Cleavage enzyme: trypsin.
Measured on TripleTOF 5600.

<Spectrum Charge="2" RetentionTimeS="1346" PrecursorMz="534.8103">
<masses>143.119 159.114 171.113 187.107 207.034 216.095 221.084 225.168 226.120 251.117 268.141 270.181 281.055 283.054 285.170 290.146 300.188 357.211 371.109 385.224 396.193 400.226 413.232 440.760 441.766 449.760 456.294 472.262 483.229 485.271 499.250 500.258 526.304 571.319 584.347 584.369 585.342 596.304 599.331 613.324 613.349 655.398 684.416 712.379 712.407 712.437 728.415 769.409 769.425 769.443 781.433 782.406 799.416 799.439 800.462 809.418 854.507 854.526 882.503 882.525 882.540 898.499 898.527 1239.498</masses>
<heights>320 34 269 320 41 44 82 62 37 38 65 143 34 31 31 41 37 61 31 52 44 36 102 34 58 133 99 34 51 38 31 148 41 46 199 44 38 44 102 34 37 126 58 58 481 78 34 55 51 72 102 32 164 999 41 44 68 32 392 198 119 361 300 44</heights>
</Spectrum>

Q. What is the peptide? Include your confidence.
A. {"AVVSGAQRLPA": "confident, 99%"}

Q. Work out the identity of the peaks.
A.
mz,ion
143.119,a2
171.113,b2
187.107,y2
270.181,b3
300.188,y3
357.211,b4
385.224,b8^2+
400.226,y8^2+
440.760,y9-18^2+
441.766,b9^2+
449.760,y9^2+
456.294,y4
485.271,b6
526.304,prec-17^2+
584.347,y5
596.304,b7-17
613.324,b7
655.398,y6
712.407,y7
769.425,b8
781.433,y8-18
782.406,y8-17
799.439,y8
882.525,b9
898.499,y9

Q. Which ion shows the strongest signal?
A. m/z 799.439 is assigned as y8, that is, the last 8 residues (SGAQRLPA), charge 1+.

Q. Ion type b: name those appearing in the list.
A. b2, b3, b4, b6, b7, b8 and b9.

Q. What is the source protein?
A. DNA-binding protein HupB (hupB, P9WMK7, Mycobacterium tuberculosis), residues 89 to 99.